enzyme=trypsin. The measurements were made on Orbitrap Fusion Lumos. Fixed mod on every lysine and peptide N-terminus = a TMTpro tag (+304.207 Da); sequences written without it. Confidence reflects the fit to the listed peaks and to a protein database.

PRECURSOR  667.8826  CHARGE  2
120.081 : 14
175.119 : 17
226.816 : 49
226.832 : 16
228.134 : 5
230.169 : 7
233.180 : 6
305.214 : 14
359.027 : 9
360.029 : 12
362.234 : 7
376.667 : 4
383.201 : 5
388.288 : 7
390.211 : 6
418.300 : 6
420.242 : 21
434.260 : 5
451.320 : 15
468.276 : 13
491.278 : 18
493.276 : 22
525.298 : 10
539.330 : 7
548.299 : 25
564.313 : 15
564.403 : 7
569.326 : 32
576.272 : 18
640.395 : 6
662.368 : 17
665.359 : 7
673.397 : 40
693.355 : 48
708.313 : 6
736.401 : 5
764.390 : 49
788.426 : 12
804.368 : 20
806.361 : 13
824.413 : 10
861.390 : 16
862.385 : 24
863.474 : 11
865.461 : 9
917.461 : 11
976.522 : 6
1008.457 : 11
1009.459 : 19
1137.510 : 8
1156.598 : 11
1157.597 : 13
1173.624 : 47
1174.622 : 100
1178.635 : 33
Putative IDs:
#1 LEDLNSLAR (0.90)
Modified residues: only the fixed ones
Calculated monoisotopic mass: 1333.7526 Da
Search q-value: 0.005
Peak annotations:
m/z 175.119: y1+
m/z 673.397: y6+
m/z 788.426: y7+
m/z 917.461: y8+
m/z 418.300: b1+
m/z 662.368: b3+
m/z 976.522: b6+
m/z 305.214: whole tag
Apparently also in the isolation window: GMAEAVQFGPMGEQSR (3+), giving y3+ 390.211, b2+ 493.276, b3+ 564.313, y5+ 576.272, b4+ 693.355, b5+ 764.390, y7+ 804.368, y8+ 861.390, y9+ 1008.457